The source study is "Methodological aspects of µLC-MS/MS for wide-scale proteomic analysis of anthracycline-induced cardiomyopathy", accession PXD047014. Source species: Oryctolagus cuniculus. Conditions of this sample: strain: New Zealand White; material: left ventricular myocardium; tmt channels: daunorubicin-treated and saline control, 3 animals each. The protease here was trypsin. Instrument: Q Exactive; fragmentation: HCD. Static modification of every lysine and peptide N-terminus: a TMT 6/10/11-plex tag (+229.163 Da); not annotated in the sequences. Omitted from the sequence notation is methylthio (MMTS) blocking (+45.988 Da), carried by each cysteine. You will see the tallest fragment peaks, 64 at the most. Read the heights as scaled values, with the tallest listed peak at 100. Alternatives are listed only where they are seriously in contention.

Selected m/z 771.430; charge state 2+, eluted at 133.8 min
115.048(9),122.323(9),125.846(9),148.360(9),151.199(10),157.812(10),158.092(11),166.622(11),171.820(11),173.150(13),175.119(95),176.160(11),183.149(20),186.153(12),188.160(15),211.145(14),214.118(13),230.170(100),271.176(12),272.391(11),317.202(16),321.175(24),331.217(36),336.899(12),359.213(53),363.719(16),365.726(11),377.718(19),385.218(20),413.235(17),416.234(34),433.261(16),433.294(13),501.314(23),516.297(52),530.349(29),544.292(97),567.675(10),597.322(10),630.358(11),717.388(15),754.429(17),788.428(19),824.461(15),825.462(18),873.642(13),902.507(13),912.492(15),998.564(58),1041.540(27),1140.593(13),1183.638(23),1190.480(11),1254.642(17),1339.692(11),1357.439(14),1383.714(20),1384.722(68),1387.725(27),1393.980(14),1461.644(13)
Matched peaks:
- y1, 175.119
- y4, 501.314
- y5, 630.358
- y6, 717.388
- y7, 788.428
- y9, 998.564
- y11, 1183.638
- b1, 359.213
- b2, 416.234
- b3, 544.292
- b5, 754.429
- b6, 825.462
- b7, 912.492
- b8, 1041.540
- b10, 1254.642
- y1-NH3, 158.092
- y2-NH3, 271.176
- y3-NH3, 385.218
- a1, 331.217
- a3, 516.297
- int(PL-CO), 183.149
- int(PL), 211.145
- int(VN), 214.118
- int(PLASEV), 597.322
- cleaved tag, 230.170
Peptide call: EGQPLASEVNIR
Reliability: confident
Modifications: only the fixed ones
Intensity explained: 60%
Backbone bonds with an ion: 9 of 11
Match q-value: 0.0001
Protein: Myosin-binding protein C, cardiac-type (MYBPC3, A0A5F9D9Z5)
Organism: Oryctolagus cuniculus
Neutral mass: 1540.845 Da